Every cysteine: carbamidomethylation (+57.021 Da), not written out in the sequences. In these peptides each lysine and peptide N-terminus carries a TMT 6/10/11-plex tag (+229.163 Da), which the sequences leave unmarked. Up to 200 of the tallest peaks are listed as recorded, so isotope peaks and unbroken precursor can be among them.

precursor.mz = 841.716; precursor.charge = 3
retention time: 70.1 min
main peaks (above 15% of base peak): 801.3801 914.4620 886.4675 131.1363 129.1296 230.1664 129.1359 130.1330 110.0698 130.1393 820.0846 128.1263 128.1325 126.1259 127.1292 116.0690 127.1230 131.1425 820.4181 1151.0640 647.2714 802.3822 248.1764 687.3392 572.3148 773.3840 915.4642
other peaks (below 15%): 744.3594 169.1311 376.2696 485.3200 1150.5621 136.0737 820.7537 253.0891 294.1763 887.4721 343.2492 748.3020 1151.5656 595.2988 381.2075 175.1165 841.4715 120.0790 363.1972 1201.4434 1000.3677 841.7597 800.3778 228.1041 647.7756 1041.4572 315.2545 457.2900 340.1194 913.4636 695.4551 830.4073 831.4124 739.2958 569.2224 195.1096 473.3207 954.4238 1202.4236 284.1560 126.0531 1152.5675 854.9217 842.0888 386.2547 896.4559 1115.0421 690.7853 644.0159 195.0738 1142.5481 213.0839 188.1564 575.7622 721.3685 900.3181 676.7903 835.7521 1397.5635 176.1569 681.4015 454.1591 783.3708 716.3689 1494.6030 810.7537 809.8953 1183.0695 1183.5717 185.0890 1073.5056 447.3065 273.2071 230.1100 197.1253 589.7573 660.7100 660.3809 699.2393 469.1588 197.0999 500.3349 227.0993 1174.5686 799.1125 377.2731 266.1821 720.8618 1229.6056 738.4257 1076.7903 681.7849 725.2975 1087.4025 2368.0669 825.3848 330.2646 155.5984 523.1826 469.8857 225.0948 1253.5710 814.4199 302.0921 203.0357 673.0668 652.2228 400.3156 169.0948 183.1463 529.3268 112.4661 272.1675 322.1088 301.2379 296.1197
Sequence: LNDN(+0.98)GGLPPVSVDTEESHDSNP (prob. 0.90)
PTMs: deamidation on N4
Formula: C102[13C]4H164N27[15N]O43
Intensity explained: 64%
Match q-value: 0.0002
Peaks accounted for:
mz,ion
116.0690,y1 +P
230.1100,y2 +N
569.2224,y5 +HDS
343.2492,b1 +L
457.2900,b2 +N
572.3148,b3 +D
687.3392,b4 +N(+0.98)
744.3594,b5 +G
801.3801,b6 +G
914.4620,b7 +L
213.0839,y2-NH3
1397.5635,y13-H2O
1494.6030,y14-H2O
748.3020,y14-NH3²⁺
783.3708,b6-H2O
896.4559,b7-H2O
315.2545,a1
716.3689,a5
773.3840,a6
886.4675,a7
284.1560,int. PVS
294.1763,int. PPV
322.1088,int. SHD-H2O
340.1194,int. SHD
381.2075,int. PPVS
454.1591,int. HDSN
469.1588,int. ESHD
595.2988,int. PPVSVD
110.0698,H immonium
230.1664,intact tag
126.1259,reporter ion
127.1230,reporter ion
127.1292,reporter ion
128.1263,reporter ion
128.1325,reporter ion
129.1296,reporter ion
129.1359,reporter ion
130.1330,reporter ion
130.1393,reporter ion
131.1363,reporter ion
131.1425,reporter ion
802.3822,b6 13C
887.4721,a7 13C
915.4642,b7 13C

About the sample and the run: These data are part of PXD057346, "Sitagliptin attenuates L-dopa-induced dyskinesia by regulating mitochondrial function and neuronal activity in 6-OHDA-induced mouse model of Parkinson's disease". Organism: Mus musculus. Recorded for this sample: run type: fraction series; material: striatum; mixed conditions: vehicle + L-dopa and sitagliptin + L-dopa; fraction: fraction 01. The digest was prepared with trypsin. Fragmentation was carried out by HCD, with Orbitrap Exploris 240 as the instrument.